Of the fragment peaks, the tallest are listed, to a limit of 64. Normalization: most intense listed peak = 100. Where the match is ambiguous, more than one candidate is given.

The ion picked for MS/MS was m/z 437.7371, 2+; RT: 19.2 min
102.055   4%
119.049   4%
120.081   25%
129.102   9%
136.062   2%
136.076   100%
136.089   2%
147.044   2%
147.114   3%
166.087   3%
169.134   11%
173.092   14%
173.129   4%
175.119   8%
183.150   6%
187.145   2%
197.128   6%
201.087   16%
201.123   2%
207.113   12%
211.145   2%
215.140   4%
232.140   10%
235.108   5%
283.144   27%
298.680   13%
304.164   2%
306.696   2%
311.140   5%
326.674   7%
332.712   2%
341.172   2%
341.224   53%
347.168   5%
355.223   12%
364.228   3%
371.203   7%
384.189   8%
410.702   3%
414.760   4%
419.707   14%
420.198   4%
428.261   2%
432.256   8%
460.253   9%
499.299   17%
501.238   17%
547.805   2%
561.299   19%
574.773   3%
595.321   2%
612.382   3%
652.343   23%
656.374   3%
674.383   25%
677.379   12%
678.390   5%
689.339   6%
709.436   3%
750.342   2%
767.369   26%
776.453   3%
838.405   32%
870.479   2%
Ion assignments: 175.119 [y1] | 232.140 [y2] | 347.168 [y3] | 460.253 [y4] | 561.299 [y5] | 674.383 [y6] | 201.087 [b2] | 656.374 [y6-H2O] | 173.092 [a2] | 102.055 [immonium E]
Sequence: AELTLDGR (0.99)
PTMs: none | Chemical formula: C36H63N11O14 | Precursor mass error: +4.6 ppm | Matched intensity: 17% | Bonds covered: 6 of 7 | From protein: Gliding motility-associated protein GldM (Celly_0757, F0RCB2) | Protein positions: 266-273 | Observed mass: 873.460 Da | Stretches of unproven order: A1-E2
Probably co-isolated: YFYADGYKER, 3+, precursor 437.87. Ions: 304.164 [y2] | 311.140 [b2] | 432.256 [y3] | 595.321 [y4] | 652.343 [y5] | 767.369 [y6] | 838.405 [y7]

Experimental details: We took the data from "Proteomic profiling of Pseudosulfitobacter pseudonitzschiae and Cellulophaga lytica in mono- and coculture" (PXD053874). Species in the dataset: Cellulophaga lytica and Pseudosulfitobacter pseudonitzschiae. Experimental condition: material: cells from agar colonies; medium: RMAR agar (1.2% agar). Proteolytic enzyme: trypsin. The mass spectrometer used was Orbitrap Exploris 480, with HCD as the fragmentation method.